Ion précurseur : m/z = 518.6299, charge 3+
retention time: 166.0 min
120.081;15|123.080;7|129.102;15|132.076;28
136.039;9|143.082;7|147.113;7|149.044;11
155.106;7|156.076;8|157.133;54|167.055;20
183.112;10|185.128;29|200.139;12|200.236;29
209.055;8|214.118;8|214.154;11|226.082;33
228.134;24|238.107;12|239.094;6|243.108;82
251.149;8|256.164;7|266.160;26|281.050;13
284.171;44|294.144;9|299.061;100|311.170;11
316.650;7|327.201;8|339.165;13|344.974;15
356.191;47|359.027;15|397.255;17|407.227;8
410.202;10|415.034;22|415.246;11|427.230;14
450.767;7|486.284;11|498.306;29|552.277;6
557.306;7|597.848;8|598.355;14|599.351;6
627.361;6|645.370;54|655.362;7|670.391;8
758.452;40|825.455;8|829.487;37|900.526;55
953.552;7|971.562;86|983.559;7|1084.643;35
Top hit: (+43.01)-AINQIAAALFTIHK [98%]
Mods: carbamylation on the N-terminus | Cleavages seen: 11 of 13 | Order not fixed by the main ion series: A1-I2, N3-Q4
Peak annotations: {"imm F": 120.08, "y1-H2O+": 129.10, "AA internal": 143.08, "y1+": 147.11, "IA-CO internal": 157.13, "IA internal": 185.13, "a2+": 200.14, "AAA internal": 214.12, "b2+": 228.13, "NQ internal": 243.11, "IH internal": 251.15, "IAA internal": 256.16, "y2-H2O+": 266.16, "y2+": 284.17, "IAAA internal": 327.20, "INQ internal": 356.19, "y3+": 397.26, "y7++": 415.25, "NQIA internal": 427.23, "y8++": 450.77, "y9++": 486.28, "y4+": 498.31, "y11-H2O++": 597.85, "y5-H2O+": 627.36, "y5+": 645.37, "y12-NH3++": 655.36, "y6+": 758.45, "y7+": 829.49, "y8+": 900.53, "y9-H2O+": 953.55, "y9+": 971.56, "y10+": 1084.64}

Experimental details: In terms of species, the sample is from Homo sapiens. Sample conditions: run type: fraction series; strain: HEK293; material: cells; dose: 1 mg peptide; fraction: 06. The digesting enzyme was trypsin. Peptide fragmentation: HCD.